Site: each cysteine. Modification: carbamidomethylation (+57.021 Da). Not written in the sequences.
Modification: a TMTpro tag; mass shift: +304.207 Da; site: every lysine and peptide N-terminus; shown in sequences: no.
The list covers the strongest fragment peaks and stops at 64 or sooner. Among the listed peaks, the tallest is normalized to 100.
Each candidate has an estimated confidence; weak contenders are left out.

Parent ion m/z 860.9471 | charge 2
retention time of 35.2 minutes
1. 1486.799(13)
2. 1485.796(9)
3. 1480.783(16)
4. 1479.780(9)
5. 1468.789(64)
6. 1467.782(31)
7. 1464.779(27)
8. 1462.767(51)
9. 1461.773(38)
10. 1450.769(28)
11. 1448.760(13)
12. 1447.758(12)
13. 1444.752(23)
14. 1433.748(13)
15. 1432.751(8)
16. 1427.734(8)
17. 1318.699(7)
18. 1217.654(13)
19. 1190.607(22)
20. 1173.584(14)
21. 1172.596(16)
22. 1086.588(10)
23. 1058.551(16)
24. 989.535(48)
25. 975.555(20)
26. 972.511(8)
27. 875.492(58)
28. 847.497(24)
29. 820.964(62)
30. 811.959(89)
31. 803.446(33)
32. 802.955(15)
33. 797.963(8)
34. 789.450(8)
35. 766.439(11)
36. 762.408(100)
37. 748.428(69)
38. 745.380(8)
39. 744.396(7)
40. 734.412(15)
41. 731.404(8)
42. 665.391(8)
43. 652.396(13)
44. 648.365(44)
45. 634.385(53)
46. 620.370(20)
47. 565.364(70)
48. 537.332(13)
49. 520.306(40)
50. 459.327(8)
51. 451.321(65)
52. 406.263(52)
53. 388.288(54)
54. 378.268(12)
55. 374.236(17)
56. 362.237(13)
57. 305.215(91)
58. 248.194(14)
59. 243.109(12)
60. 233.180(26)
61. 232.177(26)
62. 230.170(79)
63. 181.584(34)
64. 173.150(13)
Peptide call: TNQNLNS[+79.9663]NK (prob. 99%)
Precursor mass error: -0.3 ppm | Intensity explained: 52% | Backbone bonds with an ion: 8 of 8 | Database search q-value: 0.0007 | Source protein: Serine/threonine-protein phosphatase (PF3D7_1018200, C6S3C9) | Protein positions: 1801-1809 | Order not shown by the fragments: none
Annotated peaks:
* 243.11 = internal-NQ
* 305.22 = cleaved tag
* 378.27 = a1
* 406.26 = b1
* 451.32 = y1
* 520.31 = b2
* 565.36 = y2
* 620.37 = a3
* 634.39 = y3-H3PO4
* 648.37 = b3
* 734.41 = a4
* 744.40 = b4-H2O
* 745.38 = b4-NH3
* 748.43 = y4-H3PO4
* 762.41 = b4
* 811.96 = prec-H3PO4++
* 847.50 = a5
* 875.49 = b5
* 972.51 = b6-NH3
* 975.56 = y6-H3PO4
* 989.54 = b6
* 1058.55 = b7-H3PO4
* 1172.60 = b8-H3PO4
* 1217.65 = y8-H3PO4

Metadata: Organism: Plasmodium falciparum 3D7. The peptides come from proteins digested with trypsin. Spectra from Orbitrap Eclipse, fragmentation method HCD.